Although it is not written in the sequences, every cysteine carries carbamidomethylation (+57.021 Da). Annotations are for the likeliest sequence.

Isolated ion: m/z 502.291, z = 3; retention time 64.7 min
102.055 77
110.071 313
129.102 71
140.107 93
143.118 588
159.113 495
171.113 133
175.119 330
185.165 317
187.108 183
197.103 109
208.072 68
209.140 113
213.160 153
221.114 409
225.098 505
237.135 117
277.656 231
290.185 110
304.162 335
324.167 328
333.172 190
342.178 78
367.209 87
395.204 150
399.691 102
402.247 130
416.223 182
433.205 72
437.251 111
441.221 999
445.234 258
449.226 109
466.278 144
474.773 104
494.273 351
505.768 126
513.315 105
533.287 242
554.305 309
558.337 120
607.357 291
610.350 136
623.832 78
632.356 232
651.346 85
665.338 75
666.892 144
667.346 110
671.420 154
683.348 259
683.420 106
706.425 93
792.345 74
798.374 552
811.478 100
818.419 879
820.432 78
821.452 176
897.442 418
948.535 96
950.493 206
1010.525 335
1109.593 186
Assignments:
175.119 y1
513.315 y4
683.420 y6
811.478 y7
948.535 y8
474.773 y8++
610.350 y10++
666.892 y11++
110.071 imm. H
Likeliest peptide: ATLSK(+56.03)HQAVQLPR - outside chance, 35%
Neutral mass: 1503.851 Da

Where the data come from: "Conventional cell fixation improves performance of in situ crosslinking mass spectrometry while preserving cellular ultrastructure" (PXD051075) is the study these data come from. Species listed for the study: Escherichia coli and Homo sapiens. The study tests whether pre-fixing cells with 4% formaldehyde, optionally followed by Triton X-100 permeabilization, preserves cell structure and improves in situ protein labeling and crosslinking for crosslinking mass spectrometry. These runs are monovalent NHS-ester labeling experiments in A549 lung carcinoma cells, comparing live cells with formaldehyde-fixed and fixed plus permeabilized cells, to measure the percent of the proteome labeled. Recorded for this sample: strain: A549; material: cells; treatment: 4% formaldehyde fixation; dose: 1 mM labeling reagent; time: 30 min labeling; medium: Ham's F-12K with 10% FBS. Peptides were produced with trypsin as the protease. MS2 spectra: HCD, acquired on Orbitrap Eclipse.